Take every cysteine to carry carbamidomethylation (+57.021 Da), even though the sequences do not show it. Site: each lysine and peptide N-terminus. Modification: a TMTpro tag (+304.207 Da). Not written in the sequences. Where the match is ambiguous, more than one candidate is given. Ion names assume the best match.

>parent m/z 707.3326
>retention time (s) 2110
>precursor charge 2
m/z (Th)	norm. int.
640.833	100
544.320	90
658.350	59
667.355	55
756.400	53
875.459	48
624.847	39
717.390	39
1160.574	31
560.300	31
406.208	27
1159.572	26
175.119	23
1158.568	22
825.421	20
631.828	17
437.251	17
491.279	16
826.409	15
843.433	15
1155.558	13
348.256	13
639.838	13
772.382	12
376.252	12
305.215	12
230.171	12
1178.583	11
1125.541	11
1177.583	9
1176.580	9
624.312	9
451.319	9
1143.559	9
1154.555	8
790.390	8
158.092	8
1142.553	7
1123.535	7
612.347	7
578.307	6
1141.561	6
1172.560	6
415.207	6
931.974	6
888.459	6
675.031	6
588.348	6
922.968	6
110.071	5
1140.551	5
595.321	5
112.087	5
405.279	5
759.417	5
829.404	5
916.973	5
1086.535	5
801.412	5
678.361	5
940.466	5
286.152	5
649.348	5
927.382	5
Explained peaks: 175.119 -> y1; 544.320 -> y6; 756.400 -> y8; 376.252 -> b1; 491.279 -> b2; 927.382 -> b6; 158.092 -> y1-NH3; 286.152 -> y3-NH3; 825.421 -> y9-H3PO4; 560.300 -> b3-H3PO4; 772.382 -> b5-H3PO4; 829.404 -> b6-H3PO4; 348.256 -> a1; 658.350 -> precursor-H3PO4++; 112.087 -> imm R-NH3; 305.215 -> cleaved tag
Leading candidate: ADS[Phospho]PDGLAAGR
Confidence: 90%
Other contenders: none close
Theoretical neutral mass: 1412.6622 Da
Mass error: -8.1 ppm
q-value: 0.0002
Organism: Homo sapiens
Measured neutral mass: 1412.651 Da

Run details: The specimen is from Homo sapiens. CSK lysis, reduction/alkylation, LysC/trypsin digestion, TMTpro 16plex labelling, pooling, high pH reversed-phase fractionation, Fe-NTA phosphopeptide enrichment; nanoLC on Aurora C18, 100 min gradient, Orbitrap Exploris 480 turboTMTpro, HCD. Experimental condition: strain: HEC-50B; material: cells; time: 12 days culture; extract: phosphopeptides (Fe-NTA enrichment); mixed conditions: wild type and MAPK14 knockout, 2D monolayer and 3D spheroid; fraction: 3. Cleavage enzyme: trypsin. Note that the data were acquired on Orbitrap Exploris 480 with HCD fragmentation.